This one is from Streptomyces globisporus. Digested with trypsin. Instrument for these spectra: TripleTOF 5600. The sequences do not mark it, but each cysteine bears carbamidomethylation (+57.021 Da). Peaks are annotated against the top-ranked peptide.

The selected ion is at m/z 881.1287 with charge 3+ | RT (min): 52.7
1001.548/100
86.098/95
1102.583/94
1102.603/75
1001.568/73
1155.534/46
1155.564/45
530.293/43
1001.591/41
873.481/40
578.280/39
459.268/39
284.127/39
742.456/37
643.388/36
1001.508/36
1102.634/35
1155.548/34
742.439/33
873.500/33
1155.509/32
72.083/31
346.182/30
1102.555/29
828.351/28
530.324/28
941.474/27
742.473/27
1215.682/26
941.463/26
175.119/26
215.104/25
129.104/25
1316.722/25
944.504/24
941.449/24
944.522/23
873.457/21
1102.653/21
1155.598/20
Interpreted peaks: 175.119 -> y1 +R, 346.182 -> y3 +GN, 459.268 -> y4 +L, 643.388 -> y6 +LA, 742.456 -> y7 +V, 873.500 -> y8 +M, 944.522 -> y9 +A, 1001.548 -> y10 +G, 1102.603 -> y11 +T, 1215.682 -> y12 +L, 1316.722 -> y13 +T, 941.463 -> b9, 1155.548 -> b11 +VD, 578.280 -> b11^2, 215.104 -> VD internal, 72.083 -> imm. V, 86.098 -> imm. L/I
Best hit: ASEEKPDAIVDVATLTGAMVLALGNR [firm]
Formula: C113H193N31O39S; Monoisotopic mass: 2640.3793 Da; Share of listed intensity explained: 46%; Backbone bonds with an ion: 13 of 25; Protein: Probable cytosol aminopeptidase (pepA, A0ABM9GS58); Protein positions: 371-396; Organism: Streptomyces globisporus; Neutral mass: 2640.364 Da; Residues whose order the peaks leave open: A1-I9, V10-D11, V12-A13, L21-A22, G24-N25